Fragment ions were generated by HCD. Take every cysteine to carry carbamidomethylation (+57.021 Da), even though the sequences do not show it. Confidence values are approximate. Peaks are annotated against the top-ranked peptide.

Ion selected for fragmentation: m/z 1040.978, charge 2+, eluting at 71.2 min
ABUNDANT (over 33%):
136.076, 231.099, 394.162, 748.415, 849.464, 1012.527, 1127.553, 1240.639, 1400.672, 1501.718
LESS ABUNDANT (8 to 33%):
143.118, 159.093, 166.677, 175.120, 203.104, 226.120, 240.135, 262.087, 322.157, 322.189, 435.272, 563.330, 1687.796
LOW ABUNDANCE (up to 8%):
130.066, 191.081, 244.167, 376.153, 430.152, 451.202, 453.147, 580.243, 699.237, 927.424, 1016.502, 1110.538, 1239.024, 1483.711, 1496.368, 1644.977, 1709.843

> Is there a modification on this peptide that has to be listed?
Nope.

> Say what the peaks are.
175.12,y1
322.19,y2
435.27,y3
563.33,y4
748.42,y6
849.46,y7
1012.53,y8
1127.55,y9
1240.64,y10
1400.67,y11
1501.72,y12
1687.80,y13
231.10,b2
394.16,b3
580.24,b4
1483.71,y12-H2O
376.15,b3-H2O
203.10,a2
262.09,TC internal
451.20,YWT internal
136.08,imm Y
159.09,imm W

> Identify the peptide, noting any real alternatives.
TEYWTCIDYTGQQLFR
ID confidence: 99%

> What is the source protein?
NADH dehydrogenase [ubiquinone] 1 alpha subcomplex subunit 8 (NDUFA8, P51970), residues 83 to 98.

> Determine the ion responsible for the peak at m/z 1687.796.
Peak at m/z 1687.796, assigned y13: the last 13 residues (WTCIDYTGQQLFR), charge 1+.

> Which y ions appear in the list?
y1, y2, y3, y4, y6, y7, y8, y9, y10, y11, y12 and y13.